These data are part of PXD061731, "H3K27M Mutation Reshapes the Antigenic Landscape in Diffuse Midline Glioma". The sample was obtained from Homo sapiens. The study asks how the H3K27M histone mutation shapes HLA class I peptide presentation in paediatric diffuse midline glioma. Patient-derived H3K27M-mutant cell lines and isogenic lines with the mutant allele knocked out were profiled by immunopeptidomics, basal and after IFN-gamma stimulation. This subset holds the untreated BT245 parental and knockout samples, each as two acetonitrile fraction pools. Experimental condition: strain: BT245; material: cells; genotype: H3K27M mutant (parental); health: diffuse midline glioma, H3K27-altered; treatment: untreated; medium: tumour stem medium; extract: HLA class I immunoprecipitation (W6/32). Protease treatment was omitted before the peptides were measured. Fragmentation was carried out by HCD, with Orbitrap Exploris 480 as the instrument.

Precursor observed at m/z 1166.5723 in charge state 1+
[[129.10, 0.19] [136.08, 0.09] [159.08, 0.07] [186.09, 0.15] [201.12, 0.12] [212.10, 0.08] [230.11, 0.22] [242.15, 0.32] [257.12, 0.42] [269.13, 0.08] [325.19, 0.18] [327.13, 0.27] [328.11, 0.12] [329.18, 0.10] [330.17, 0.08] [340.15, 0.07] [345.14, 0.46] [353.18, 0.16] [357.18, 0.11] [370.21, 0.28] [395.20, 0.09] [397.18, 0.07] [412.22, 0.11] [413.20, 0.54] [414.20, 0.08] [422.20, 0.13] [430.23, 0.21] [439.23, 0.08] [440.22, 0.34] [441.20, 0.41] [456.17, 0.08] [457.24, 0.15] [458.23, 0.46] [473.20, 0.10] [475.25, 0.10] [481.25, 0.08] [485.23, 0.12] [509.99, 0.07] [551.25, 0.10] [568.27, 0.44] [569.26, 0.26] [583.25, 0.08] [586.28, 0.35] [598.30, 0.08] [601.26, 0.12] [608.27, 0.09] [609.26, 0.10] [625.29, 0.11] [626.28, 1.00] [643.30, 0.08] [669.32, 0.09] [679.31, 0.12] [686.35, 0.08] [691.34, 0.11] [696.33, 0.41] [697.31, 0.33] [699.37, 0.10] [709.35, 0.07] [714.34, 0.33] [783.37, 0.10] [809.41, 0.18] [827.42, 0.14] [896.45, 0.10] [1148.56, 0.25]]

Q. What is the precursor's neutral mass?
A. M = (m/z − 1.00728) × 1 = 1165.565 Da.

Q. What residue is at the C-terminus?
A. Y, tyrosine.

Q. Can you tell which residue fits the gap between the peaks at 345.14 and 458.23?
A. The observed gap, 113.09, agrees with the residue mass of leucine or isoleucine (L/I), 113.08.

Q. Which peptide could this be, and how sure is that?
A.
* QTDIQGALSAY [99%]

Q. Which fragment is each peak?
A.
- immonium Y, 136.08
- SA internal, 159.08
- QG internal, 186.09
- LS internal, 201.12
- b2, 230.11
- IQ internal, 242.15
- QGA internal, 257.12
- GALS internal, 329.18
- TDI internal, 330.17
- y3, 340.15
- b3, 345.14
- DIQ internal, 357.18
- IQGA internal, 370.21
- DIQG internal, 414.20
- a4, 430.23
- b4, 458.23
- b5-H2O, 568.27
- b5-NH3, 569.26
- b5, 586.28
- b6-H2O, 625.29
- b6-NH3, 626.28
- b6, 643.30
- a7, 686.35
- y7-H2O, 691.34
- b7-H2O, 696.33
- b7-NH3, 697.31
- y7, 709.35
- b7, 714.34
- b8-H2O, 809.41
- b8, 827.42
- b9-H2O, 896.45
- parent-H2O, 1148.56

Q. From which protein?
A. RNA polymerase-associated protein CTR9 homolog (CTR9, Q6PD62), residues 424 to 434.

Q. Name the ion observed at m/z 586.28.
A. m/z 586.28 is labelled b5, which refers to the first 5 residues (QTDIQ), charge 1+.